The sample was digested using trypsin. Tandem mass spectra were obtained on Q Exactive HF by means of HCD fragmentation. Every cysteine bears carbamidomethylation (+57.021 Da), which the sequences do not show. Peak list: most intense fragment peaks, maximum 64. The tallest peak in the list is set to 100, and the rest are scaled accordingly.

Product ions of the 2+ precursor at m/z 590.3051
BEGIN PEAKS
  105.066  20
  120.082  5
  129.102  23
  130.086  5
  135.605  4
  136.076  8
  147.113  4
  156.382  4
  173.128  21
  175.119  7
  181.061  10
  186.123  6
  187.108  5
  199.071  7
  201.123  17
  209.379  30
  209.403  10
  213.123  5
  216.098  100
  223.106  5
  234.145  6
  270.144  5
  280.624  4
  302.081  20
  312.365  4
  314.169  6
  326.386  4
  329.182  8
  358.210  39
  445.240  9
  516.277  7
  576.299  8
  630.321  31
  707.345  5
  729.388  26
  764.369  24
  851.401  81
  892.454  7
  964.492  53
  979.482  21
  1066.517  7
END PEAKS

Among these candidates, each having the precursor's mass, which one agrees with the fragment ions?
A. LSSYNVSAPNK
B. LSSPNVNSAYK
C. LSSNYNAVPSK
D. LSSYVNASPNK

D = LSSYVNASPNK. Matched b and y ions stand at 8 for A, 5 for B, 6 for C and 10 for D.

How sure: 99%
Peak annotations: {"y1 +K": 147.113, "y3 +PN": 358.210, "y4 +S": 445.240, "y5 +A": 516.277, "y6 +N": 630.321, "y7 +V": 729.388, "y8 +Y": 892.454, "y9 +S": 979.482, "y10 +S": 1066.517, "b2 +LS": 201.123, "y1-H2O": 129.102, "y1-NH3": 130.086, "b3-H2O": 270.144, "a2": 173.128, "immonium Y": 136.076}
Probable second peptide in the scan: SQISGMTQATR [z=2] - y1 175.119, b2 216.098, b3 329.182, y7 764.369, y8 851.401, y9 964.492